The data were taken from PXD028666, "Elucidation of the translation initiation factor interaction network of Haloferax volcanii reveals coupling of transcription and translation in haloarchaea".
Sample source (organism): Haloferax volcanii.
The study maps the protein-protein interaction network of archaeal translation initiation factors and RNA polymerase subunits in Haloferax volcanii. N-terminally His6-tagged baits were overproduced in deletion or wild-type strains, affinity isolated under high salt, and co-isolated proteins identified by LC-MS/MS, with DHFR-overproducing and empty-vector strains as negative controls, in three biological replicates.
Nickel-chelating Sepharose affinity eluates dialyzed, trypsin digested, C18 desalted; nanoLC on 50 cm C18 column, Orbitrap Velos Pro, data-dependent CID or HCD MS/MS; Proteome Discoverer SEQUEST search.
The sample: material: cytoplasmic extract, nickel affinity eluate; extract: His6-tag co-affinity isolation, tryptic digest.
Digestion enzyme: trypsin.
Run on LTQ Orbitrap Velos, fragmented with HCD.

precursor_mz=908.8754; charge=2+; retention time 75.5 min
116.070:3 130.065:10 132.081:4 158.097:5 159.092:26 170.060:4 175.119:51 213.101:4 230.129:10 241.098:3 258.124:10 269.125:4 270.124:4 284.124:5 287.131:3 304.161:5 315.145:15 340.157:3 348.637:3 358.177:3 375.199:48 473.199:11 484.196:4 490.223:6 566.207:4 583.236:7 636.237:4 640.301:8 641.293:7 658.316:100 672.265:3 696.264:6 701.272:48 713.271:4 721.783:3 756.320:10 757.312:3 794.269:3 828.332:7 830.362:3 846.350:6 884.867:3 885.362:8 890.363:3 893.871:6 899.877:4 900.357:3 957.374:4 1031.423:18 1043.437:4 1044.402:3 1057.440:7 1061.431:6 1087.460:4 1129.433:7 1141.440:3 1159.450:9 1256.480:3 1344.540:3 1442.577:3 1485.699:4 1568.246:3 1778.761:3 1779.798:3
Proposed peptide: WAGVSGYVEGDPADAER with a calcium ion in place of two protons (+37.947 Da) (unlocalised)
How sure: 0.90
Ion assignments:
mz,ion
159.092,imm W
175.119,y1
230.129,a2
258.124,b2
284.124,DPA internal
287.131,y2-NH3
304.161,y2
315.145,b3
358.177,y3-NH3
375.199,y3
473.199,y4-NH3
490.223,y4
640.301,y6-H2O
641.293,y6-NH3
658.316,y6
756.320,y7-NH3
830.362,y8
899.877,precursor-H2O++
900.357,precursor-NH3++
1044.402,b10
1141.440,b11-H2O
1159.450,b11
1256.480,b12